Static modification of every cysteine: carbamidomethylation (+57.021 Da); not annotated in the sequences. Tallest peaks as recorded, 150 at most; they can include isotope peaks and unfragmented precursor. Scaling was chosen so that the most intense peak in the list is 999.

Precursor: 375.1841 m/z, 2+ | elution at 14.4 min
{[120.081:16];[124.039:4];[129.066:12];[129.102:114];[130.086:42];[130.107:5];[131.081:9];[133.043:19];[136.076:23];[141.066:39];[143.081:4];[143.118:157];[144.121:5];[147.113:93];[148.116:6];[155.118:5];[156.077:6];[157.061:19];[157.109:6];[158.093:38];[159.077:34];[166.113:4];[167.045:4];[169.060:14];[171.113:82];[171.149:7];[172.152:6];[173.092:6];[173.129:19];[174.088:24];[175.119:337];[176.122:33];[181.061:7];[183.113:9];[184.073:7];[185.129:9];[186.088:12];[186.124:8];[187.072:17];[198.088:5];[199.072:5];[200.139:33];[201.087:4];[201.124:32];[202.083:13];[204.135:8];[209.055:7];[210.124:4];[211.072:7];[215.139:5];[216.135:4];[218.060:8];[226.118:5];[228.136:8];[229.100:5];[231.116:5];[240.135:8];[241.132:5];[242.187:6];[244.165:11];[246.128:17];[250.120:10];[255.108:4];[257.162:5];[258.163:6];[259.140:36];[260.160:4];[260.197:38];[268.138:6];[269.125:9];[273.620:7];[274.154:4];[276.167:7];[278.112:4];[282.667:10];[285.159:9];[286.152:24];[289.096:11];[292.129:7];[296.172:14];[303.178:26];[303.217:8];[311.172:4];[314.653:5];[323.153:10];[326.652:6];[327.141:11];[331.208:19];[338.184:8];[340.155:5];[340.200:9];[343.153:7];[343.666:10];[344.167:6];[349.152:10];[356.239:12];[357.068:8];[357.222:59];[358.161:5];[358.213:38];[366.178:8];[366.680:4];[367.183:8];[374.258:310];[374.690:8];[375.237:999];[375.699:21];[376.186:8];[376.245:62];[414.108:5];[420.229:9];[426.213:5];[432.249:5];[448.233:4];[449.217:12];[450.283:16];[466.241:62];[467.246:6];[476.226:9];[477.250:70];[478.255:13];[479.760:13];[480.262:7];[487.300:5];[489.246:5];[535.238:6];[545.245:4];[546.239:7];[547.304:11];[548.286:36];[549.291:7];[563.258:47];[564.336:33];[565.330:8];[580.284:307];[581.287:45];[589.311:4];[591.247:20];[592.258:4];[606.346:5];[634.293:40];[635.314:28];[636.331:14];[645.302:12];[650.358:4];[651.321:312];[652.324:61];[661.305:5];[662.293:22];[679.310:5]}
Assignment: NSAGCLK
How sure: 0.90
Elemental formula: C29H52N10O11S | Share of listed intensity explained: 12% | Bond coverage: 6 of 6 | Observed mass: 748.354 Da | Order taken from the database: none
What each peak is:
129.102 → y1-H2O
130.086 → y1-NH3
130.107 → y1-H2O M+1
133.043 → C(cam) immonium
147.113 → y1
148.116 → y1 M+1
174.088 → a2
184.073 → b2-H2O
202.083 → b2
242.187 → y2-H2O
255.108 → b3-H2O
260.197 → y2
366.178 → p-H2O++
366.680 → p-H2O++ M+1
420.229 → y3
477.250 → y4
478.255 → y4 M+1
548.286 → y5
549.291 → y5 M+1
635.314 → y6

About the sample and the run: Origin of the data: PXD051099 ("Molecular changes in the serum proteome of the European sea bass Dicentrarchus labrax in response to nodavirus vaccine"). The biological material was derived from Dicentrarchus labrax. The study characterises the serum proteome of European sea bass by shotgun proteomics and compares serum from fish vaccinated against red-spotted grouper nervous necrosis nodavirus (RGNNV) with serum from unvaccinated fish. Sample conditions: material: blood serum. Cleavage enzyme: trypsin. Source instrument: Orbitrap Exploris 480.